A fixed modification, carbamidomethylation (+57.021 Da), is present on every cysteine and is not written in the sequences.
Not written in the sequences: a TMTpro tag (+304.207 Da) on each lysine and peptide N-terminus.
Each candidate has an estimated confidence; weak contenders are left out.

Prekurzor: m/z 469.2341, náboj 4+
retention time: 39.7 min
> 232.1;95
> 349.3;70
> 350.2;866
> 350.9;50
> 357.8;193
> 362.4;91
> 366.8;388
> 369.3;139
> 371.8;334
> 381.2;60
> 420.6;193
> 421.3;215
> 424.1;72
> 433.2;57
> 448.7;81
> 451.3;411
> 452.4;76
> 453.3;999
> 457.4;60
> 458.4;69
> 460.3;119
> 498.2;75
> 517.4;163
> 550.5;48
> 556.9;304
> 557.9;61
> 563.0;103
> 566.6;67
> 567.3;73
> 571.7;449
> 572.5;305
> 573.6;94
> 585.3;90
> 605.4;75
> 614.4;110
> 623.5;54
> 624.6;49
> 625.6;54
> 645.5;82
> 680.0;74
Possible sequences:
- GQDHVVSDFSEHGR (confidence 0.99)
Modifications: only the fixed ones | Mass error: +1.8 ppm | Protein's organism: Rattus norvegicus | Precursor neutral mass: 1872.907 Da | Residues whose order the peaks leave open: Q2-D3, V6-D8, G13-R14
Fragment assignments:
> 232.1;95 <y2>
> 349.3;70 <n/a>
> 350.2;866 <n/a>
> 350.9;50 <n/a>
> 357.8;193 <n/a>
> 362.4;91 <b1>
> 366.8;388 <y6++>
> 369.3;139 <y3>
> 371.8;334 <b4++>
> 381.2;60 <n/a>
> 420.6;193 <n/a>
> 421.3;215 <b5++>
> 424.1;72 <n/a>
> 433.2;57 <n/a>
> 448.7;81 <n/a>
> 451.3;411 <n/a>
> 452.4;76 <n/a>
> 453.3;999 <n/a>
> 457.4;60 <n/a>
> 458.4;69 <n/a>
> 460.3;119 <n/a>
> 498.2;75 <y4>
> 517.4;163 <y9++>
> 550.5;48 <n/a>
> 556.9;304 <n/a>
> 557.9;61 <n/a>
> 563.0;103 <b8-H2O++>
> 566.6;67 <n/a>
> 567.3;73 <n/a>
> 571.7;449 <b8++>
> 572.5;305 <n/a>
> 573.6;94 <n/a>
> 585.3;90 <y5>
> 605.4;75 <b3>
> 614.4;110 <n/a>
> 623.5;54 <n/a>
> 624.6;49 <n/a>
> 625.6;54 <n/a>
> 645.5;82 <b9++>
> 680.0;74 <n/a>

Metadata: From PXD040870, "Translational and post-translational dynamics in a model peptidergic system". The origin of the sample is Rattus norvegicus. Sample conditions: strain: Sprague Dawley; material: supraoptic nucleus (neuronal cell bodies); group: treatments mixed within TMT plex: control and 48 h water deprivation; fraction: 12. Cleavage enzyme: trypsin. The measurements used Orbitrap Fusion Lumos as the mass spectrometer and CID for fragmentation. Fragment tolerance: 0.5 m/z.